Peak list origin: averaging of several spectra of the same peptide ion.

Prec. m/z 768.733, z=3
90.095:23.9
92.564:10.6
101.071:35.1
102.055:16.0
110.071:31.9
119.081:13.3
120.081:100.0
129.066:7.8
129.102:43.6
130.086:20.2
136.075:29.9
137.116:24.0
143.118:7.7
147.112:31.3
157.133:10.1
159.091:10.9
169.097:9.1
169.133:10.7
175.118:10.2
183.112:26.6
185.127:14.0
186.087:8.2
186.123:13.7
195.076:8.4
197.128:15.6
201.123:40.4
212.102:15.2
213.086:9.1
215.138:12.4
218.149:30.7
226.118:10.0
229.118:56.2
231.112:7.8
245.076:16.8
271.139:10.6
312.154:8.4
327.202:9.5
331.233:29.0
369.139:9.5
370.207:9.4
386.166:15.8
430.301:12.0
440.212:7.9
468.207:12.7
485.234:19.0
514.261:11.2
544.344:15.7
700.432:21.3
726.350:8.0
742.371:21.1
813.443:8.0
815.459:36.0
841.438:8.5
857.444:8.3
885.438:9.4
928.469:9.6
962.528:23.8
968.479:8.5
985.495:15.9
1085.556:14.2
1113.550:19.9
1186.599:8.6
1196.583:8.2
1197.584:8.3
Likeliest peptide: LDEIDRVSGQTQFN(deam)GVNVLAK
Assignment confidence: very strong
Mods: deamidation on N14
Calculated monoisotopic mass: 2303.1757 Da
Share of listed intensity explained: 64%
Source protein: Flagellin (fliC, P04949)
Location: 120-140
Annotation:
90.095:23.9 (unknown)
92.564:10.6 (unknown)
101.071:35.1 (Q immonium)
102.055:16.0 (E immonium)
110.071:31.9 (unknown)
119.081:13.3 (unknown)
120.081:100.0 (F immonium)
129.066:7.8 (unknown)
129.102:43.6 (y(1)-18)
130.086:20.2 (y(1)-17)
136.075:29.9 (unknown)
137.116:24.0 (unknown)
143.118:7.7 (unknown)
147.112:31.3 (y(1))
157.133:10.1 (internal LA-28)
159.091:10.9 (unknown)
169.097:9.1 (unknown)
169.133:10.7 (unknown)
175.118:10.2 (unknown)
183.112:26.6 (unknown)
185.127:14.0 (internal LA)
186.087:8.2 (internal GQ)
186.123:13.7 (unknown)
195.076:8.4 (unknown)
197.128:15.6 (unknown)
201.123:40.4 (a(2))
212.102:15.2 (unknown)
213.086:9.1 (unknown)
215.138:12.4 (unknown)
218.149:30.7 (y(2))
226.118:10.0 (unknown)
229.118:56.2 (b(2))
231.112:7.8 (unknown)
245.076:16.8 (internal DE)
271.139:10.6 (internal GVN)
312.154:8.4 (unknown)
327.202:9.5 (internal NVL)
331.233:29.0 (y(3))
369.139:9.5 (unknown)
370.207:9.4 (internal GVNV)
386.166:15.8 (internal N(deam)GVN)
430.301:12.0 (y(4))
440.212:7.9 (unknown)
468.207:12.7 (unknown)
485.234:19.0 (unknown)
514.261:11.2 (internal EIDR)
544.344:15.7 (y(5))
700.432:21.3 (y(7))
726.350:8.0 (unknown)
742.371:21.1 (b(6))
813.443:8.0 (a(7))
815.459:36.0 (y(8))
841.438:8.5 (b(7))
857.444:8.3 (unknown)
885.438:9.4 (unknown)
928.469:9.6 (b(8))
962.528:23.8 (y(9))
968.479:8.5 (unknown)
985.495:15.9 (b(9))
1085.556:14.2 (a(10))
1113.550:19.9 (b(10))
1186.599:8.6 (unknown)
1196.583:8.2 (b(11)-18)
1197.584:8.3 (b(11)-18 13C)

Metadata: Sample from Escherichia coli. The method of fragmentation was HCD.